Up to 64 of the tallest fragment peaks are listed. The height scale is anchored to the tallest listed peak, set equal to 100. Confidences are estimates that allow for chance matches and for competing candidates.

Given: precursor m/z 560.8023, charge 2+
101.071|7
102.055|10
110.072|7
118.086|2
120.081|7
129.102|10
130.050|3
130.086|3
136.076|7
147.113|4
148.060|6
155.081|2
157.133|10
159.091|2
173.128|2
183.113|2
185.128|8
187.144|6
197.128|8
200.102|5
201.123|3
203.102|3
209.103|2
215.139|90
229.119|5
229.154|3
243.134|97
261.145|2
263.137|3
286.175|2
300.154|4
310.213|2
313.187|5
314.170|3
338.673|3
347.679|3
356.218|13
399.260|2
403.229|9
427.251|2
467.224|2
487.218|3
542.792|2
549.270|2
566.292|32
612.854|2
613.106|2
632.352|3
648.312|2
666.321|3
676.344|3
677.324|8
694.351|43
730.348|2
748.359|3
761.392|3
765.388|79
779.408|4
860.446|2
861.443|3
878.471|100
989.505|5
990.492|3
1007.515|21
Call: LELAQYREV (confidence 0.99)
Explained intensity: 83%
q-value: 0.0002
From protein: ATP synthase F(1) complex subunit alpha, mitochondrial (ATP5F1A, P25705)
Residues: 435-443
Species: Homo sapiens
Observed mass: 1119.590 Da
Termini: one end was not made by the enzyme
Assigned peaks: 101.071 -> imm Q, 102.055 -> imm E, 118.086 -> y1, 136.076 -> imm Y, 157.133 -> internal LA-CO, 185.128 -> internal LA, 200.102 -> internal AQ, 215.139 -> a2, 229.119 -> y2-H2O, 243.134 -> b2, 313.187 -> internal LAQ, 314.170 -> internal ELA, 338.673 -> y5-H2O++, 347.679 -> y5++, 356.218 -> b3, 399.260 -> a4, 403.229 -> y3, 427.251 -> b4, 549.270 -> y4-NH3, 566.292 -> y4, 676.344 -> y5-H2O, 677.324 -> y5-NH3, 694.351 -> y5, 748.359 -> y6-NH3, 765.388 -> y6, 861.443 -> y7-NH3, 878.471 -> y7, 989.505 -> y8-H2O, 990.492 -> y8-NH3, 1007.515 -> y8

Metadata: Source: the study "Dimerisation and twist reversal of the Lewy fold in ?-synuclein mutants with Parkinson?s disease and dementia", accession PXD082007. Derived from Homo sapiens. Digest: trypsin. Fragmentation method: HCD.